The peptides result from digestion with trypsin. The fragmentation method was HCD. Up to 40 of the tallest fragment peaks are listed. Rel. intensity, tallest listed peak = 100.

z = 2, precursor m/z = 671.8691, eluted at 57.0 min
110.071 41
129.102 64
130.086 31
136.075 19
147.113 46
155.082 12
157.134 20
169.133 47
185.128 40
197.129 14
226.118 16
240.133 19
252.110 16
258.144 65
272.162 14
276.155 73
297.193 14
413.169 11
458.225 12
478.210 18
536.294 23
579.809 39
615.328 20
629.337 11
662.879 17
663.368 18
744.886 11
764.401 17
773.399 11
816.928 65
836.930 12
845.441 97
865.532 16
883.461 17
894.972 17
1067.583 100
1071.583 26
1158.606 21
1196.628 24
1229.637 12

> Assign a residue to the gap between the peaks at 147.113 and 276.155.
Spacing 129.042 -> glutamate (E), residue mass 129.043.

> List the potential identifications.
IASPNRILSDEK 99%

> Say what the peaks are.
129.102 = y1-H2O, 130.086 = y1-NH3, 147.113 = y1, 157.134 = a2, 185.128 = b2, 258.144 = y2-H2O, 272.162 = b3, 276.155 = y2, 478.210 = y4, 536.294 = y9++, 579.809 = y10++, 615.328 = y11++, 865.532 = b8, 1067.583 = b10, 1071.583 = y9, 1158.606 = y10, 1196.628 = b11, 1229.637 = y11

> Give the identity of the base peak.
The signal at m/z 1067.583 is annotated b10: the first 10 residues (IASPNRILSD), charge 1+.

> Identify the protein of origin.
von Willebrand factor A domain-containing protein 8 (VWA8, A3KMH1), residues 1353 to 1364.